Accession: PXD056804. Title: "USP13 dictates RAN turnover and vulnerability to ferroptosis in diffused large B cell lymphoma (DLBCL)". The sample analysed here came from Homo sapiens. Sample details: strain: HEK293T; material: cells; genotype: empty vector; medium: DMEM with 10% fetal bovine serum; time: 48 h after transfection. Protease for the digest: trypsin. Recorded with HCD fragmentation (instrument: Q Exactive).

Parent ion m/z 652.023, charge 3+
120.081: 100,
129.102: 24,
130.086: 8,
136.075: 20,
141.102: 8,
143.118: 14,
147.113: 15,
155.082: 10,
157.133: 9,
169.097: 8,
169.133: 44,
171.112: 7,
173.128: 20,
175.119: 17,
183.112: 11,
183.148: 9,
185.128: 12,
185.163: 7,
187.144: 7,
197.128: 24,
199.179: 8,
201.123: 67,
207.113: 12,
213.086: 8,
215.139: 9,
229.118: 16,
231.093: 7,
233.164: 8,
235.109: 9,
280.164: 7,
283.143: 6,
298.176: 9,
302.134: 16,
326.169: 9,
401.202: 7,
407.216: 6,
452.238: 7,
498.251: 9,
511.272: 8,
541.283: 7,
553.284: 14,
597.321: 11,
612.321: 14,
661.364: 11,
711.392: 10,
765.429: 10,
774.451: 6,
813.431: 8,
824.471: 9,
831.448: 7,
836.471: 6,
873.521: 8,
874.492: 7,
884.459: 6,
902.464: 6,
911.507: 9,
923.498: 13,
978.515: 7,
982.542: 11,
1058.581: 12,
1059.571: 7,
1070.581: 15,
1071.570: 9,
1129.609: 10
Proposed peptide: DLPVTEAVFSALVTGHARA
Confidence: very likely
Mods: none | Chemical formula: C87H140N24O27 | Monoisotopic mass: 1953.0320 Da | Bonds covered: 8 of 18 | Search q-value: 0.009 | Source protein: Leucine-rich PPR motif-containing protein, mitochondrial (LRPPRC, P42704) | Residues: 227-245 | Peptide ends: one end was not made by the enzyme | Order taken from the database: D1-L2, V4-V8, S10-A11, G15-A19
Peak labels:
| m/z | ion |
|---|---|
| 120.081 | imm. F |
| 201.123 | a2 |
| 302.134 | internal TEA |
| 229.118 | b2 |
| 612.321 | y6 |
| 982.542 | y10 |
| 597.321 | internal PVTEAV |
| 711.392 | y7 |
| 1129.609 | y11 |
| 498.251 | internal PVTEA |
| 326.169 | b3 |
| 298.176 | a3 |
| 824.471 | y8 |
| 511.272 | y5 |
| 401.202 | internal VTEA |